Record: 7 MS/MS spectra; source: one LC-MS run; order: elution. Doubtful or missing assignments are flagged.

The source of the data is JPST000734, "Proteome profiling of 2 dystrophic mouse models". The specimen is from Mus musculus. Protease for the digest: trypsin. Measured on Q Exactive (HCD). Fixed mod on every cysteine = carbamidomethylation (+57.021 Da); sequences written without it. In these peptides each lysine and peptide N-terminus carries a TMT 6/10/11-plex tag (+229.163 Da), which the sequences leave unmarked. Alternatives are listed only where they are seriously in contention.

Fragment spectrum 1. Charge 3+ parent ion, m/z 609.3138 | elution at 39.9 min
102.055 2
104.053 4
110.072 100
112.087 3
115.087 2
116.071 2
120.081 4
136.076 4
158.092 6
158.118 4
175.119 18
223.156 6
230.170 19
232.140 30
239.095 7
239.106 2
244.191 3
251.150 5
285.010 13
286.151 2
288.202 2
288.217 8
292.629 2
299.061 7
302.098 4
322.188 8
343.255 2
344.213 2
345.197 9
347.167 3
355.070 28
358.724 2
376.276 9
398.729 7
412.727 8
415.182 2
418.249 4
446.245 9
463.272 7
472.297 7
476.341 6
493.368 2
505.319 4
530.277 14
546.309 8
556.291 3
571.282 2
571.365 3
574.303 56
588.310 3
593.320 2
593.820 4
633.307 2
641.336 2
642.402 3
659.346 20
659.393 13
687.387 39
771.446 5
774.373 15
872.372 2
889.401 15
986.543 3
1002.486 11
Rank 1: DTQLHLDDALRGQD
Est. probability: 0.99
Not ruled out: none
Modified residues: only the fixed ones; Mass error: +1.5 ppm; Explained intensity: 59%; Cleavages seen: 9 of 13; Specificity: one end was not made by the enzyme
Assignments: 110.07 -> imm(H), 112.09 -> imm(R-NH3), 223.16 -> int LH-CO, 230.17 -> whole tag, 251.15 -> int LH, 302.10 -> y3-NH3, 345.20 -> b1, 412.73 -> b5++, 415.18 -> int LDDA, 418.25 -> a2, 446.25 -> b2, 546.31 -> a3, 556.29 -> b3-H2O, 571.28 -> y5-NH3, 574.30 -> b3, 588.31 -> y5, 641.34 -> y6-H2O, 659.35 -> y6, 659.39 -> a4, 687.39 -> b4, 774.37 -> y7, 872.37 -> y8-NH3, 889.40 -> y8, 1002.49 -> y9

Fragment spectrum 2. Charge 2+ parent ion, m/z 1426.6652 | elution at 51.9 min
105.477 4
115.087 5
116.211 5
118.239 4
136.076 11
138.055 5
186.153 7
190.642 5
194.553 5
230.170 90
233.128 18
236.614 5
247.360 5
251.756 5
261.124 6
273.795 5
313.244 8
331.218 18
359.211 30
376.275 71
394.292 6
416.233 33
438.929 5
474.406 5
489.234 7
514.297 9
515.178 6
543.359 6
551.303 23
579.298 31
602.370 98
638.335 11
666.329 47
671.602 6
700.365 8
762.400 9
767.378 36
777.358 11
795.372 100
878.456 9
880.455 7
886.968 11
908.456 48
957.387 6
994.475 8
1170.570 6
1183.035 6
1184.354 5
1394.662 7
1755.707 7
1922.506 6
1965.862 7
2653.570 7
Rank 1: EGYSELPYLDM[Oxidation]ESVCACPEK via the M+1 peak
Est. probability: 0.70
Not ruled out: EGYSELP[Oxidation]YLDMESVCACPEK via the M+1 peak (confidence 0.15)
Assignments (best match): 136.08 -> imm(Y), 230.17 -> whole tag, 233.13 -> int PY-CO, 261.12 -> int PY, 331.22 -> a1, 359.21 -> b1, 376.28 -> y1, 416.23 -> b2, 489.23 -> int PYLD, 551.30 -> a3, 579.30 -> b3, 602.37 -> y3, 638.34 -> a4, 666.33 -> b4, 762.40 -> y4, 767.38 -> a5, 777.36 -> b5-H2O, 795.37 -> b5, 880.46 -> a6, 908.46 -> b6

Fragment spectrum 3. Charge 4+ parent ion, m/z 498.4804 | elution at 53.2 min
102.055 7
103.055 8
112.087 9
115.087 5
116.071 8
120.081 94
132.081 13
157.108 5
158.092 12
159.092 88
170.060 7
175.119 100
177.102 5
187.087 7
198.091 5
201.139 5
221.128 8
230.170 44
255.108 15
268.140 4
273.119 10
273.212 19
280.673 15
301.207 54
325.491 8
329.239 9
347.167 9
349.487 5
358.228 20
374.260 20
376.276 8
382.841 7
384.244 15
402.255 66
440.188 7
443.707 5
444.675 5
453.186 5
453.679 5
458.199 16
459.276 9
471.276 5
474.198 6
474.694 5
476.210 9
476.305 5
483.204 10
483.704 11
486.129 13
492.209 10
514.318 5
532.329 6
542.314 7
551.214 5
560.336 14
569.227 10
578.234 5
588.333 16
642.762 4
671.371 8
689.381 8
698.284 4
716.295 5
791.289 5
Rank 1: ATWTFGDQVLEEGDR and a calcium ion in place of two protons (+37.947 Da), position not fixed by the fragments
Est. probability: 0.90
Not ruled out: none
Assignments: 102.06 -> imm(E), 112.09 -> imm(R-NH3), 120.08 -> imm(F), 157.11 -> y1-H2O, 158.09 -> y1-NH3, 159.09 -> imm(W), 175.12 -> y1, 230.17 -> whole tag, 273.12 -> y2-NH3, 273.21 -> a1, 301.21 -> b1, 347.17 -> y3, 374.26 -> a2, 384.24 -> b2-H2O, 402.26 -> b2, 458.20 -> y4-H2O, 476.21 -> y4, 483.20 -> y8-H2O++, 483.70 -> y8-H2O++ M+1, 492.21 -> y8++, 560.34 -> a3, 569.23 -> y10-H2O++, 578.23 -> y10++, 588.33 -> b3, 642.76 -> y11-H2O++, 671.37 -> b4-H2O, 689.38 -> b4

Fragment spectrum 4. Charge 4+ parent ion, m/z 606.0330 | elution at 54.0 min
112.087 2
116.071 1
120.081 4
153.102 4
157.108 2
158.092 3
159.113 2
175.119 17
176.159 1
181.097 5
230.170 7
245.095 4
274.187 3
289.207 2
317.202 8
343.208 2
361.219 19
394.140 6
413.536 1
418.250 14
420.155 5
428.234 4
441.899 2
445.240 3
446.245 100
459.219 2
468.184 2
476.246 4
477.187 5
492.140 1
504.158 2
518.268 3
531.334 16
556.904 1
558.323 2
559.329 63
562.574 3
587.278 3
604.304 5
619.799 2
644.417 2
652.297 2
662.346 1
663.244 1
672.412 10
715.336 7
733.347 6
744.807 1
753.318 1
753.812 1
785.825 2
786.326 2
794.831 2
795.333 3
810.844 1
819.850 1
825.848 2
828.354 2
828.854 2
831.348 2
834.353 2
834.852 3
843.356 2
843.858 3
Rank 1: SEIIPM[Oxidation]FSNLASDEQDSVR plus a calcium ion in place of two protons (+37.947 Da), site not determined
Est. probability: 0.80
Not ruled out: SEIIP[Oxidation]MFSNLASDEQDSVR + a calcium ion in place of two protons (+37.947 Da) (site open) (confidence 0.10)
Assignments (best match): 112.09 -> imm(R-NH3), 120.08 -> imm(F), 157.11 -> y1-H2O, 158.09 -> y1-NH3, 175.12 -> y1, 230.17 -> whole tag, 245.10 -> int PM[Oxidation], 274.19 -> y2, 289.21 -> a1, 317.20 -> b1, 343.21 -> y3-H2O, 361.22 -> y3, 418.25 -> a2, 428.23 -> b2-H2O, 446.25 -> b2, 459.22 -> y4-NH3, 476.25 -> y4, 531.33 -> a3, 559.33 -> b3, 587.28 -> y5-NH3, 604.30 -> y5, 644.42 -> a4, 672.41 -> b4, 753.32 -> y13++

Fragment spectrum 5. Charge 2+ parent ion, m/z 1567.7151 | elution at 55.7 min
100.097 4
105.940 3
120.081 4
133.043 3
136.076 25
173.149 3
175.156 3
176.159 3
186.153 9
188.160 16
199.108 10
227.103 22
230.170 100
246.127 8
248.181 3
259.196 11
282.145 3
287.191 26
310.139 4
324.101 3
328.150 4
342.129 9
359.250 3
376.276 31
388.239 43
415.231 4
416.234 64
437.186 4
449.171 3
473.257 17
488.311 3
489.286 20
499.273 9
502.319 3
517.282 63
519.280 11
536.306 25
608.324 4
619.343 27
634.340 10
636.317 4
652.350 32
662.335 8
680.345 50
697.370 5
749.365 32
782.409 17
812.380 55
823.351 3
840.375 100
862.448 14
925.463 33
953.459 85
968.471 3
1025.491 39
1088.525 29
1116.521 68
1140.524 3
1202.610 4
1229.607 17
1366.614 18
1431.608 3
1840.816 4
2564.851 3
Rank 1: GETYCLYLPETFPEDGGEYM[Oxidation]CK via the M+1 peak
Est. probability: 0.80
Not ruled out: GETYCLYLPETFP[Oxidation]EDGGEYMCK via the M+1 peak (confidence 0.05); GETYCLYLP[Oxidation]ETFPEDGGEYMCK via the M+1 peak (confidence 0.05)
Assignments (best match): 120.08 -> imm(F), 133.04 -> imm(C(cam)), 136.08 -> imm(Y), 199.11 -> int PE-CO, 227.10 -> int PE, 230.17 -> whole tag, 259.20 -> a1, 287.19 -> b1, 310.14 -> int PET-H2O, 324.10 -> int YC, 328.15 -> int PET, 342.13 -> int PED, 359.25 -> y1-NH3, 376.28 -> y1, 388.24 -> a2, 416.23 -> b2, 437.19 -> int YCL, 489.29 -> a3, 499.27 -> b3-H2O, 517.28 -> b3, 519.28 -> y2-NH3, 536.31 -> y2, 619.34 -> y3-CH4SO, 652.35 -> a4, 662.34 -> b4-H2O, 680.35 -> b4, 782.41 -> y4-CH4SO, 812.38 -> a5, 840.38 -> b5, 925.46 -> a6, 953.46 -> b6, 968.47 -> y6-CH4SO, 1025.49 -> y7-CH4SO, 1088.53 -> a7, 1116.52 -> b7, 1140.52 -> y8-CH4SO, 1229.61 -> b8, 1366.61 -> y10-CH4SO, 1840.82 -> y14-CH4SO

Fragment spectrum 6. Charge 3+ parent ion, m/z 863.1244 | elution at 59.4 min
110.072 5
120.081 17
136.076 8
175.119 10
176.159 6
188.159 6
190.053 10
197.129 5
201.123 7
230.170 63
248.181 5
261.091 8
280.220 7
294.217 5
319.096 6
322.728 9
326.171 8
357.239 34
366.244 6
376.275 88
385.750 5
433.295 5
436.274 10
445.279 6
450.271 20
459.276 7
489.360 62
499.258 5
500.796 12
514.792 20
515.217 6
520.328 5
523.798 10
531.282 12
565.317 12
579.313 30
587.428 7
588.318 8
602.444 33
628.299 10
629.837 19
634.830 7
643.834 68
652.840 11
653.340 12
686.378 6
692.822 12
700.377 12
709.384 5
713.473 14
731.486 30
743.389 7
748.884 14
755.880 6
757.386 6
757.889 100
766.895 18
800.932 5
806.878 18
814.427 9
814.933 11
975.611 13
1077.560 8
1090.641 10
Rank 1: KGS[Phospho]GEEEEIDIMELLK
Est. probability: 0.99
Not ruled out: none
Modified residues: phosphorylation on S3; Mass error: +1.6 ppm; Explained intensity: 69%; Cleavages seen: 11 of 15
Assignments: 230.17 -> whole tag, 261.09 -> int ME, 294.22 -> b1++, 322.73 -> b2++, 357.24 -> b3-H3PO4++, 366.24 -> y4++, 376.28 -> y1, 385.75 -> b4-H3PO4++, 450.27 -> b5-H3PO4++, 489.36 -> y2, 499.26 -> b5++, 514.79 -> b6-H3PO4++, 579.31 -> b7-H3PO4++, 587.43 -> b1, 602.44 -> y3, 628.30 -> b7++, 643.83 -> b8-H3PO4++, 692.82 -> b8++, 700.38 -> b9-H3PO4++, 713.47 -> b3-H3PO4, 731.49 -> y4, 757.89 -> b10-H3PO4++, 806.88 -> b10++, 814.43 -> b11-H3PO4++, 814.93 -> b11-H3PO4++ M+1, 975.61 -> y6, 1090.64 -> y7

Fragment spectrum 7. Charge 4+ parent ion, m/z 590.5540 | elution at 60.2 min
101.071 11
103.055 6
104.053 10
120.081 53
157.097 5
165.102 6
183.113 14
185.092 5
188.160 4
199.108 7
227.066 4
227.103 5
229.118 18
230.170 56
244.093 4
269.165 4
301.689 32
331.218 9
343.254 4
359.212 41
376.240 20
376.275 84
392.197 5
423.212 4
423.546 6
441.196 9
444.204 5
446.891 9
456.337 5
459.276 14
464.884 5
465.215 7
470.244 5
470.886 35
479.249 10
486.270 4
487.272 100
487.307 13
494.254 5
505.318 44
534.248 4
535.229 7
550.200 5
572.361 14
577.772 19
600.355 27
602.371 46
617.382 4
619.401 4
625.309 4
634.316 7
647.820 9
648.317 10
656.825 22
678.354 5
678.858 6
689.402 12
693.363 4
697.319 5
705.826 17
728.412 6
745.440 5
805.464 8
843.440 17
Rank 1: EQLQDMGLIDLFSPEK + a calcium ion in place of two protons (+37.947 Da) (site open)
Est. probability: 0.90
Not ruled out: none
Assignments: 101.07 -> imm(Q), 104.05 -> imm(M), 120.08 -> imm(F), 157.10 -> int SP-CO, 185.09 -> int SP, 199.11 -> int PE-CO, 227.10 -> int PE, 230.17 -> whole tag, 244.09 -> int QD, 301.69 -> y3++, 331.22 -> a1, 359.21 -> b1, 376.28 -> y1, 459.28 -> a2, 470.24 -> b2-NH3, 487.27 -> b2, 487.31 -> y2-H2O, 505.32 -> y2, 572.36 -> a3, 600.36 -> b3, 602.37 -> y3, 689.40 -> y4, 693.36 -> y10++, 728.41 -> b4, 843.44 -> b5